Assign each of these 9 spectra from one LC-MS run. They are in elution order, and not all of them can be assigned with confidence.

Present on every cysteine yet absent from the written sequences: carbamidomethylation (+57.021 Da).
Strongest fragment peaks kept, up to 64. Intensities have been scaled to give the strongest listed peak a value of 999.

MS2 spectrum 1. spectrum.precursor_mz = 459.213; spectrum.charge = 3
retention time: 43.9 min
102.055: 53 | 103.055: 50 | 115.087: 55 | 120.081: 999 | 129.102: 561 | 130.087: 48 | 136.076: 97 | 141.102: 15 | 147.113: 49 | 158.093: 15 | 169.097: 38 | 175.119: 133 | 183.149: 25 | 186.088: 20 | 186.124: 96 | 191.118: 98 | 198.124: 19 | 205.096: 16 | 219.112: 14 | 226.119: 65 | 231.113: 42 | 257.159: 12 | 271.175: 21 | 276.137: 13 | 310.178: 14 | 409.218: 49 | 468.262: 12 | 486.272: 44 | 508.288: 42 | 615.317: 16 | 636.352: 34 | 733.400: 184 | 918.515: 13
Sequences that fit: unidentified

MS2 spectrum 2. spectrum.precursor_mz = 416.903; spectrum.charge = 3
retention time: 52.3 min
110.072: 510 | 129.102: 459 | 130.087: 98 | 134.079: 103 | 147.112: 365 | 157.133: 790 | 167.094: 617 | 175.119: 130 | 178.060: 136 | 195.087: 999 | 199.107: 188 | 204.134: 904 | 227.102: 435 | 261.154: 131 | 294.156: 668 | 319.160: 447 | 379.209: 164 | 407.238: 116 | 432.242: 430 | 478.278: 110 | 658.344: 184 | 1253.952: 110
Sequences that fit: none found

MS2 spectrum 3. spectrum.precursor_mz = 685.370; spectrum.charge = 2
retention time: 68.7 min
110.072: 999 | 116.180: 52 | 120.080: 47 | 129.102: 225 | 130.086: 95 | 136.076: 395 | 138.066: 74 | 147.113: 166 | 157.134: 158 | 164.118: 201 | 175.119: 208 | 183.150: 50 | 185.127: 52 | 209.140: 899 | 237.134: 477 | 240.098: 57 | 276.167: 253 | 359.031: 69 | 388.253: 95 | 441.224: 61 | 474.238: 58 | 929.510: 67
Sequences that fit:
1. HVGFPIAMEGALK - fairly confident
PTMs: none
Chemical formula: C63H100N16O16S
Intensity explained: 70%
Bonds covered: 4 of 12
Assignments:
* 110.072 = imm. H
* 120.080 = imm. F
* 129.102 = y1-H2O
* 130.086 = y1-NH3
* 147.113 = y1
* 157.134 = internal IA-CO
* 185.127 = internal IA
* 209.140 = a2
* 237.134 = b2
* 388.253 = y4
* 441.224 = b4
* 929.510 = y9

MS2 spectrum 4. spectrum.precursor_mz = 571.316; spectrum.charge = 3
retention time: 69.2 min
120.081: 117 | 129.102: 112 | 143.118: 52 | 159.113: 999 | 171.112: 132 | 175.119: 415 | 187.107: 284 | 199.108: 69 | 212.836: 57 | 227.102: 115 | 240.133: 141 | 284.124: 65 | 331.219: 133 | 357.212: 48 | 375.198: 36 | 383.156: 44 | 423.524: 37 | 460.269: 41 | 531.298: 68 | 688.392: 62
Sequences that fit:
1. SVIGLPEGTVLDAERR - fairly confident
PTMs: none
Chemical formula: C73H126N22O25
Intensity explained: 79%
Bonds covered: 5 of 15
Assignments:
* 143.118 = internal IG-CO
* 159.113 = a2
* 171.112 = internal IG
* 175.119 = y1
* 187.107 = b2
* 199.108 = internal PE-CO
* 227.102 = internal PE
* 284.124 = internal PEG
* 331.219 = y2
* 357.212 = b4
* 531.298 = y4

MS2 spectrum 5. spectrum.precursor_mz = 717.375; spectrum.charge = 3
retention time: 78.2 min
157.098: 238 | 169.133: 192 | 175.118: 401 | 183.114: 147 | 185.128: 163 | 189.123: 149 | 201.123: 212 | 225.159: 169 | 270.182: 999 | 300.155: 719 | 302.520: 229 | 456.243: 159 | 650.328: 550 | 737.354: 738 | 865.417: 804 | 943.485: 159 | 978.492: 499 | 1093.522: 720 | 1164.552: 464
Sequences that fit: no reliable match
Several fragments fit a peptide of similar m/z: GVLADIQSGAFAER, 2+, precursor 717.37. Ions: b2 157.098, y1 175.118, b3 270.182, b5 456.243, y6 650.328, y7 737.354, y8 865.417, y10 1093.522

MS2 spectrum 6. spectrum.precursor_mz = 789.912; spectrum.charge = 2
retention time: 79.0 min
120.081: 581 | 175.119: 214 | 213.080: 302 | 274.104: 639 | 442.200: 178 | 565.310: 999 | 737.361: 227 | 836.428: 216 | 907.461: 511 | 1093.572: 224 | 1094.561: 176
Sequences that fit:
1. SGEVLSVAVGDGYLGR - fairly confident
PTMs: none
Chemical formula: C68H111N19O24
Intensity explained: 71%
Bonds covered: 7 of 15
Assignments:
* 175.119 = y1
* 274.104 = b3
* 565.310 = y5
* 737.361 = y7
* 836.428 = y8
* 907.461 = y9
* 1093.572 = y11

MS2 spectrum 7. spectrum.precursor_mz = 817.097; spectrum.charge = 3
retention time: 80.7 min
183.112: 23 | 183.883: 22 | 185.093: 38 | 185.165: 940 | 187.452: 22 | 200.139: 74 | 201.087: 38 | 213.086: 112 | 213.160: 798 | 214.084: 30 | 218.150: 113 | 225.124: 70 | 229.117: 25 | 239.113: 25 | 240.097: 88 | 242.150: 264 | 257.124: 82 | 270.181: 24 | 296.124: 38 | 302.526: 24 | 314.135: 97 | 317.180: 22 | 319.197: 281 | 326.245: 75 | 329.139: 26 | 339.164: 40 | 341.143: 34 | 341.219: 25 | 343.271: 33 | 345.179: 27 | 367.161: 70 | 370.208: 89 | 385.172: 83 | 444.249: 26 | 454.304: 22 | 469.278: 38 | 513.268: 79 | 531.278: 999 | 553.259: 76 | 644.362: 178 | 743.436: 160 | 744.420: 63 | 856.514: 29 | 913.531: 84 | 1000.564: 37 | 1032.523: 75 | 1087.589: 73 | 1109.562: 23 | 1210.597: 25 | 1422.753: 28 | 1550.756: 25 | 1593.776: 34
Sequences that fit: no confident match

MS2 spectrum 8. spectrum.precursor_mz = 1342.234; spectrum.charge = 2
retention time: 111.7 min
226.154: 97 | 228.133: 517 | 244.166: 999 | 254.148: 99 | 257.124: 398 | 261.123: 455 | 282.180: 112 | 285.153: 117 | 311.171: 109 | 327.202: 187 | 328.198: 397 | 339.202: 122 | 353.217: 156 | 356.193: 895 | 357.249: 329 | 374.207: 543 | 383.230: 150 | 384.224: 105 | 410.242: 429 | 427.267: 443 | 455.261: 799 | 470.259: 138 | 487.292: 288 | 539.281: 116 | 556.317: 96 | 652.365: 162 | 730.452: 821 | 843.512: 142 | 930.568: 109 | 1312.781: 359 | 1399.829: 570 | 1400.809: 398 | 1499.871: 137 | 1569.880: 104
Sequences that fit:
1. GAVGAVVGTEDASAVSPTALSLPYILPK - fairly confident
PTMs: none
Chemical formula: C121H199N29O39
Intensity explained: 75%
Bonds covered: 10 of 27
Assignments:
* 226.154 = y2-H2O
* 228.133 = b3
* 244.166 = y2
* 261.123 = internal PY
* 285.153 = b4
* 327.202 = internal VGAV
* 328.198 = a5
* 356.193 = b5
* 357.249 = y3
* 374.207 = internal LPY
* 383.230 = internal PTAL
* 427.267 = a6
* 455.261 = b6
* 470.259 = internal PTALS
* 487.292 = internal LPYI
* 730.452 = y6
* 930.568 = y8
* 1312.781 = y12
* 1399.829 = y13

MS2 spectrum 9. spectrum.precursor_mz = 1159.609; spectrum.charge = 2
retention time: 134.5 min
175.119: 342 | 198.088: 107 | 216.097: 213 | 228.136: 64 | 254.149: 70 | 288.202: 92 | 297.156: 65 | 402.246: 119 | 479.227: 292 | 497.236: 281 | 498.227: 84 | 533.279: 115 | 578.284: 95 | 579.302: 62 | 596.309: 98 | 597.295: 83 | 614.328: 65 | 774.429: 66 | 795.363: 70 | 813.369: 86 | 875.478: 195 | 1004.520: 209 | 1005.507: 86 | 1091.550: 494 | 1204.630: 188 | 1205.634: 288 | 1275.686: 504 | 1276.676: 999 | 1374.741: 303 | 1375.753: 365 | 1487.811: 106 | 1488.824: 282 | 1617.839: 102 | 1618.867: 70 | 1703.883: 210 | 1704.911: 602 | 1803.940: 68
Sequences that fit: no peptide assigned
Several fragments fit a peptide of similar m/z: EGINTVSELVALSETQLMNIR, 2+, precursor 1159.11. Ions: y1 175.119, y2 288.202, y3 402.246, y6 774.429, y7 875.478, y8 1004.520, y9 1091.550, y10 1204.630, y12 1374.741

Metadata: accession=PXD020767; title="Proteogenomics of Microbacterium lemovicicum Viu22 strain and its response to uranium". Species of origin: Microbacterium sp. LEw-1055. The protease used was trypsin. Spectra were acquired on Q Exactive HF.